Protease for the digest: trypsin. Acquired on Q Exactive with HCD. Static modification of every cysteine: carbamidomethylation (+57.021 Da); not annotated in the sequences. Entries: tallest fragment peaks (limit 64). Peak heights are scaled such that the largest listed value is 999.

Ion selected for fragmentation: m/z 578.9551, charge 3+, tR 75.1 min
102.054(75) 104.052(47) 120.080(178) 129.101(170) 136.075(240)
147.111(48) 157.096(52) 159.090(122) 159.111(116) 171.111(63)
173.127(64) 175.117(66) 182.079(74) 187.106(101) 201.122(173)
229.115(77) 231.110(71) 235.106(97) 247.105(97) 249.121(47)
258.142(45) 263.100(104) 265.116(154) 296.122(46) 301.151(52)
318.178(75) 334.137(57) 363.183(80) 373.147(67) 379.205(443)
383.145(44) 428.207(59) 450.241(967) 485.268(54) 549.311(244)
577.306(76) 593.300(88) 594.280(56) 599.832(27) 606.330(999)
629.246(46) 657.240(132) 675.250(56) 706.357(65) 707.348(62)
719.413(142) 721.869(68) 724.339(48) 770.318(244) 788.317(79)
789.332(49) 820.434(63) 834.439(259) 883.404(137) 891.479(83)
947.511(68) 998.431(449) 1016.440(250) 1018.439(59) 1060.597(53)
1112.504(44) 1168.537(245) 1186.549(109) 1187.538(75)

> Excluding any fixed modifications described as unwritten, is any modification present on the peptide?
Nope.

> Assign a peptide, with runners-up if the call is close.
1) EYMNHLIDIGVAGFR: 99%

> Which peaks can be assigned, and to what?
102.05 [a_1], 104.05 [M immonium], 120.08 [F immonium], 129.10 [int. GV-CO], 136.08 [Y immonium], 157.10 [int. GV], 171.11 [int. IG], 175.12 [y_1], 201.12 [int. ID-CO], 229.12 [int. ID], 265.12 [a_2], 379.21 [y_3], 383.15 [int. MNH], 450.24 [y_4], 549.31 [y_5], 606.33 [y_6], 657.24 [b_5-H2O], 675.25 [b_5], 719.41 [y_7], 721.87 [y_13^2], 770.32 [b_6-H2O], 834.44 [y_8], 883.40 [b_7-H2O], 998.43 [b_8-H2O], 1016.44 [b_8], 1060.60 [y_10], 1112.50 [b_9-NH3], 1168.54 [b_10-H2O], 1186.55 [b_10]